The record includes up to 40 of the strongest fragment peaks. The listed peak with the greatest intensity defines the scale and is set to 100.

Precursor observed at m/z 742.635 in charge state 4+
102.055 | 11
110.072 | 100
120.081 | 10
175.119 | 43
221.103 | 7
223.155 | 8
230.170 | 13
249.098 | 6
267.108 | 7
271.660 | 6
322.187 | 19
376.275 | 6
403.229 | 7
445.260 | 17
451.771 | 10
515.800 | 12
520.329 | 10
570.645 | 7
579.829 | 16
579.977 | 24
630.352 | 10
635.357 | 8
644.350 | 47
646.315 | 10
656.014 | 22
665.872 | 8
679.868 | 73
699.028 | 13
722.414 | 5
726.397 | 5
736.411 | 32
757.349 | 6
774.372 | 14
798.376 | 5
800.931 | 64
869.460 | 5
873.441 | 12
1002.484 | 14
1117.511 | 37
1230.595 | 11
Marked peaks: 102.055 (imm(E)), 110.072 (imm(H)), 175.119 (y(1)), 230.170 (tag ion), 249.098 (internal EH-H2O), 267.108 (internal EH), 403.229 (y(3)), 451.771 (b(4)^2), 515.800 (b(5)^2), 579.829 (b(6)^2), 579.977 (b(11)^3), 644.350 (b(7)^2), 646.315 (y(5)), 656.014 (b(13)^3), 679.868 (b(8)^2), 699.028 (b(14)^3), 736.411 (b(9)^2), 757.349 (y(6)-NH3), 774.372 (y(6)), 800.931 (b(10)^2), 869.460 (b(11)^2), 873.441 (y(7)), 1002.484 (y(8)), 1117.511 (y(9)), 1230.595 (y(10))
Leading candidate: (+229.16)-GEK(+229.16)EQQEAIEHIDEVQNEIDR
Posterior probability: 90%
Molecular formula: C119[13C]8H205N33[15N]2O46 | Matched intensity: 82% | Backbone bonds with an ion: 15 of 20 | Neutral mass: 2966.511 Da

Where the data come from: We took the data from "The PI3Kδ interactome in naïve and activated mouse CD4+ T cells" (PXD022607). Sample organism: Mus musculus. Experimental condition: material: CD4+ T cell blasts; extract: streptavidin affinity purification; mixed: p110δ-AviTag vs control pull-down, unstimulated vs TCR-stimulated. Peptides were generated by digestion with trypsin. Recorded with HCD fragmentation (instrument: Q Exactive Plus).